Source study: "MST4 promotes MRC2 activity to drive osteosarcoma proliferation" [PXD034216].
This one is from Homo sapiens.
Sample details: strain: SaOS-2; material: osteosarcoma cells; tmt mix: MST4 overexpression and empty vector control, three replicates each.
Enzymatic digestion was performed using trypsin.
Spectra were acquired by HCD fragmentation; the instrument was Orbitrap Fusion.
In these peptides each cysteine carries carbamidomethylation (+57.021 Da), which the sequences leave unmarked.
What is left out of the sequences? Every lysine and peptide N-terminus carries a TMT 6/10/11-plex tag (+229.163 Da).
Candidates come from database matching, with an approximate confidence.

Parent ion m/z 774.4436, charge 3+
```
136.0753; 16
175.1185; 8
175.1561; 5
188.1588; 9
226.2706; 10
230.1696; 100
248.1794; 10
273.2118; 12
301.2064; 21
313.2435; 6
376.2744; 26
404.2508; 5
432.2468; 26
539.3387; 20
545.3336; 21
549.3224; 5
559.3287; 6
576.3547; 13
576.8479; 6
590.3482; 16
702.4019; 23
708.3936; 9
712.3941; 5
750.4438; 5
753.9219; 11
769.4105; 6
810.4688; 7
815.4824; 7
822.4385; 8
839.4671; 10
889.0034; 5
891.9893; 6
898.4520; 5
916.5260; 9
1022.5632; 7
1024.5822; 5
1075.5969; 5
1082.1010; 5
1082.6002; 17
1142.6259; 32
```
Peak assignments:
m/z 376.2744: y_1 +K
m/z 539.3387: y_2 +Y
m/z 702.4019: y_3 +Y
m/z 815.4824: y_4 +I
m/z 916.5260: y_5 +T
m/z 1142.6259: y_7 +PE
m/z 750.4438: y_8++ +K
m/z 889.0034: y_10++ +YN
m/z 301.2064: b_1 +A
m/z 432.2468: b_2 +M
m/z 545.3336: b_3 +I
m/z 708.3936: b_4 +Y
m/z 822.4385: b_5 +N
m/z 590.3482: b_6++ +K
m/z 753.9219: b_9++ +PET
m/z 810.4688: b_10++ +I
m/z 891.9893: b_11++ +Y
m/z 273.2118: a_1
m/z 404.2508: a_2
m/z 136.0753: Imm-Y
m/z 230.1696: intact tag
Peptide call: AMIYNKPETIYYK
Certainty: 0.99
Mods: only the fixed ones; Elemental formula: C101[13C]12H176N19[15N]3O27S; Error: -0.9 ppm; Share of listed intensity explained: 73%; Bonds covered: 11 of 12; Source protein: Bromodomain-containing protein 7 (BRD7, Q9NPI1); Protein's organism: Homo sapiens; Neutral mass: 2320.309 Da; Specificity: one end was not made by the enzyme; Order not shown by the fragments: P7-E8